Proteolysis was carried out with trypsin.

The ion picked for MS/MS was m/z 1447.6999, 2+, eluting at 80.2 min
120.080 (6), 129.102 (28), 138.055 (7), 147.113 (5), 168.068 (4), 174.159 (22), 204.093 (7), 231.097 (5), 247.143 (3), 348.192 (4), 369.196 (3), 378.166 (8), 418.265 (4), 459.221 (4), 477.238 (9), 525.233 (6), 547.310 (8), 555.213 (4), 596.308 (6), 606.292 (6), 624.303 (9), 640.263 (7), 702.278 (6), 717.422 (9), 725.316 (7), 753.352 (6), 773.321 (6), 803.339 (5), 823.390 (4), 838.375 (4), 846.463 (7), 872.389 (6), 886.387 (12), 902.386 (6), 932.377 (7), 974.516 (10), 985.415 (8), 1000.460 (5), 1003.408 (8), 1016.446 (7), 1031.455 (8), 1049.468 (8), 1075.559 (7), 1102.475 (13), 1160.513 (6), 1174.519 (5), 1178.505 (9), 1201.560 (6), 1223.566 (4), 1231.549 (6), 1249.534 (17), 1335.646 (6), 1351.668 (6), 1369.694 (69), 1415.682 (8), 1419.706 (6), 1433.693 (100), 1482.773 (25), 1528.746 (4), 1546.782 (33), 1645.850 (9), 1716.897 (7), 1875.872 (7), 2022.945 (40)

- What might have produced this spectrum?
  FVTEFFDYEAVLPM(+15.99)NTGAEAVESALK (0.99)

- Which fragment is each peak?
  147.113 y1, 418.265 y4, 547.310 y5, 717.422 y7, 846.463 y8, 974.516 y10, 1075.559 y11, 1433.693 y14, 1546.782 y15, 1645.850 y16, 1716.897 y17, 247.143 b2, 348.192 b3, 477.238 b4, 624.303 b5, 886.387 b7, 1049.468 b8, 1178.505 b9, 1249.534 b10, 129.102 y1-H2O, 1369.694 y14-CH4SO, 1415.682 y14-H2O, 1482.773 y15-CH4SO, 1528.746 y15-H2O, 459.221 b4-H2O, 606.292 b5-H2O, 753.352 b6-H2O, 1031.455 b8-H2O, 1160.513 b9-H2O, 1231.549 b10-H2O, 596.308 a5, 231.097 int. TE, 378.166 int. TEF, 525.233 int. TEFF, 555.213 int. FDYE, 120.080 imm. F

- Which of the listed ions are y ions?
  y1, y4, y5, y7, y8, y10, y11, y14, y15, y16 and y17.

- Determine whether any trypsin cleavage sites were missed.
  Missed cleavages: none.

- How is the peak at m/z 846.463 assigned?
  The ion at m/z 846.463 is y8, corresponding to the last 8 residues (EAVESALK), charge 1+.

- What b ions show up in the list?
  b2, b3, b4, b5, b7, b8, b9 and b10.